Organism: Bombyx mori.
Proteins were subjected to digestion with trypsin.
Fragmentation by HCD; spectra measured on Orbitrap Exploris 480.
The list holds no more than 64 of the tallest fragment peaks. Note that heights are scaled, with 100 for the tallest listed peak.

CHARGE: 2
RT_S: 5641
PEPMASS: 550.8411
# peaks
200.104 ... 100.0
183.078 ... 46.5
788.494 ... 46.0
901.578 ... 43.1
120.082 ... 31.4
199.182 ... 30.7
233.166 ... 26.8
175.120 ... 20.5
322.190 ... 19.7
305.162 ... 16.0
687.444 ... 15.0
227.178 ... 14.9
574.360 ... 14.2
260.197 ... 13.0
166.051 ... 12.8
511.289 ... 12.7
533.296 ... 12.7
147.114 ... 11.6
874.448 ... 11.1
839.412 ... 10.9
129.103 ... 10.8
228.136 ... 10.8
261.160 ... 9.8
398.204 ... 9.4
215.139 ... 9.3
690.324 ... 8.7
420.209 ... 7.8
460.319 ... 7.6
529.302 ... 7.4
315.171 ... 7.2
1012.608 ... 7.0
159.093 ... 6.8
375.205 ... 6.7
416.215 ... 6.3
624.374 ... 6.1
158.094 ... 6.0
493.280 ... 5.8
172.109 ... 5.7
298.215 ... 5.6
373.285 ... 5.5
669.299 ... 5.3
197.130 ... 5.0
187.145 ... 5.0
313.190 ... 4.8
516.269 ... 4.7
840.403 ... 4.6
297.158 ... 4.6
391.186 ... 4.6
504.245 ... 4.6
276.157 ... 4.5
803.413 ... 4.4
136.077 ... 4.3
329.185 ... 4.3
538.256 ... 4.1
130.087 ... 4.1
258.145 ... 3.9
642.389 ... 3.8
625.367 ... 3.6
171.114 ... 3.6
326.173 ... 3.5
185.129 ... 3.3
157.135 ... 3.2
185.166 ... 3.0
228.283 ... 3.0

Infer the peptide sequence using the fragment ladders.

Precursor m/z 550.8411 at 2+ works out to 1099.668 Da neutral mass.

y ladder, read from the C-terminal end, beginning with water plus a proton (19.018):
y1 147.114: +128.096 = K
y2 260.197: +113.083 = L/I
y3 373.285: +113.088 = L/I
y4 460.319: +87.034 = S
y5 574.360: +114.041 = N
y6 687.444: +113.084 = L/I
y7 788.494: +101.050 = T
y8 901.578: +113.084 = L/I
Difference between MH+ and the last y ion: 199.10 = a gap, perhaps A + Q

We read the b series from the N-terminus, starting from a proton (1.007):
b2 200.104: +199.097 = a gap, perhaps A + Q
b3 313.190: +113.086 = L/I

These singly charged ions give only part of the sequence: (199.097 Da)LTLNSLLK. L stands for leucine or isoleucine, which have the same mass.

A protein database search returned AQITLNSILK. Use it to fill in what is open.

199.097 = AQ (calculated 199.096)
Peptide mass: 1099.660 Da (calculated).

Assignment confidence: 99%
Matched peaks: y1-H2O = 129.10; y1-NH3 = 130.09; y1 = 147.11; a2 = 172.11; b2-NH3 = 183.08; int IT-CO = 187.15; int IT-H2O = 197.13; int IL-CO = 199.18; b2 = 200.10; int IT = 215.14; int IL = 227.18; int LN = 228.14; y2 = 260.20; int LNS-H2O = 297.16; b3 = 313.19; int LNS = 315.17; int TLN = 329.19; y3 = 373.29; int TLNS = 416.22; y4 = 460.32; y5 = 574.36; y6 = 687.44; y7 = 788.49; y8 = 901.58; y9-NH3 = 1012.61